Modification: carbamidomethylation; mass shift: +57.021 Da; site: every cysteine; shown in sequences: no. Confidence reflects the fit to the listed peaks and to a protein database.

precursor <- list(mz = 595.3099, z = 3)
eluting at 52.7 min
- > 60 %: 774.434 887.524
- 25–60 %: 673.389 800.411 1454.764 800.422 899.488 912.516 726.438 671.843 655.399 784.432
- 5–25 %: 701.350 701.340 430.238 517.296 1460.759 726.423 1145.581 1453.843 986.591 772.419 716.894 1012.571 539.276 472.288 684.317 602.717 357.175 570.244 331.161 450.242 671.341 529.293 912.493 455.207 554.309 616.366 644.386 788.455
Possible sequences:
* SELLDQWWAPKPWK	99%
Modified residues: none
Calculated mass: 1782.9093 Da
Error: -0.8 ppm
Explained intensity: 20%
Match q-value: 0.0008
Measured neutral mass: 1782.908 Da
Residues whose order the peaks leave open: S1-E2, D5-W7, P10-K11, P12-K14
Peak labels: [(1454.76, "y11"), (912.52, "y7"), (655.40, "y5"), (784.43, "y12++"), (430.24, "y3"), (726.42, "y6"), (671.34, "y10++")]
Likely also present: SKDIEQVVITGVADIAK (3+, m/z 596.00): b3 331.16, y6 616.37, y7 673.39, b6 701.35, y8 774.43, b7 800.42, y9 887.52, b8 899.49, y10 986.59, b9 1012.57

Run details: The origin of the sample is Chryseobacterium nematophagum. Proteolysis: trypsin. Acquired on timsTOF HT.